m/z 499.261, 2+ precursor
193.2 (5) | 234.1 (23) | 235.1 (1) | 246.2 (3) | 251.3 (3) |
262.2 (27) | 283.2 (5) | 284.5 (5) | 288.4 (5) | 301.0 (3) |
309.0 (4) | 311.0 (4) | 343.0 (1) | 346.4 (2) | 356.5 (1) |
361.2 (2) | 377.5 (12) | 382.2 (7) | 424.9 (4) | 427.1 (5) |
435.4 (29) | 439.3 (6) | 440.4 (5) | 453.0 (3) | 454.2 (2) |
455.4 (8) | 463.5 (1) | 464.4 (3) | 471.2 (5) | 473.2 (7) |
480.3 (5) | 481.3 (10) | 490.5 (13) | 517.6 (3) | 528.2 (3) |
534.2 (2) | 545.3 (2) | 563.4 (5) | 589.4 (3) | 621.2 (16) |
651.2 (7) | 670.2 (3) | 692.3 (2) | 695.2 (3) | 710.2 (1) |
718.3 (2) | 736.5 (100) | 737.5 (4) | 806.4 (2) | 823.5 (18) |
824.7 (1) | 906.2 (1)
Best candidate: [Carbamidomethyl]-GFDSVFLR [65%]; else none of these [35%]
Identified fragments:
234.1: a2
262.2: b2
288.4: y2
377.5: b3
435.4: y3
464.4: b4
490.5: precursor-H2O++
563.4: b5
621.2: y5
736.5: y6
737.5: y6 isotope
823.5: b7

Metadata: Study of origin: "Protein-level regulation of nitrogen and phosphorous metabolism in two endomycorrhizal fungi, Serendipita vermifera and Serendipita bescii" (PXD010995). The material is from Serendipita vermifera MAFF 305830. Sample details: method: 2D LC-MS/MS, LTQ Orbitrap. Protein cleavage by trypsin. Fragment m/z values are accurate only to about 0.5.